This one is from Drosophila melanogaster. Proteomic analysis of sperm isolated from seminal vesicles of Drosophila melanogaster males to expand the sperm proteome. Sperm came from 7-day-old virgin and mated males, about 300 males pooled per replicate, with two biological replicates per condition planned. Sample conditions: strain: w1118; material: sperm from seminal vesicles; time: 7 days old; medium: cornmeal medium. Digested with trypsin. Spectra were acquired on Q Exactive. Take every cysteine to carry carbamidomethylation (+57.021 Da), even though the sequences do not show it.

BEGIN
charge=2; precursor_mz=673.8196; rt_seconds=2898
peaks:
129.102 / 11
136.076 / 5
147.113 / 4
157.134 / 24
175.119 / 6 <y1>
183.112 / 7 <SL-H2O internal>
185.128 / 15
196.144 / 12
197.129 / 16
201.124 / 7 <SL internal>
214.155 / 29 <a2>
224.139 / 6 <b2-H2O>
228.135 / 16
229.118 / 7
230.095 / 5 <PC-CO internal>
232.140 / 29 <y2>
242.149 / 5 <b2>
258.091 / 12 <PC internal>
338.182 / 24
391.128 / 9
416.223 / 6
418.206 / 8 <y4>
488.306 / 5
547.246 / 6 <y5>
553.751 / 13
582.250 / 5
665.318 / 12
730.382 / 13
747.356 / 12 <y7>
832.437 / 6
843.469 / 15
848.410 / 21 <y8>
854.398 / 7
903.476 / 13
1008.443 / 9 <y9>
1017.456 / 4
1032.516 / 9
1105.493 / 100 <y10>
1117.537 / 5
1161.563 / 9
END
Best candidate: QLPCTSLEAN[+0.9840]GR
Confidence in the match: 0.98
Next best: none
Theoretical neutral mass: 1345.6296 Da
Precursor error: -3.7 ppm
Explained intensity: 50%
Source protein: AT28824p (Pgm2a, Q86NU8)
Protein positions: 260-271
Residues whose order the peaks leave open: Q1-L2, S6-L7, A9-N10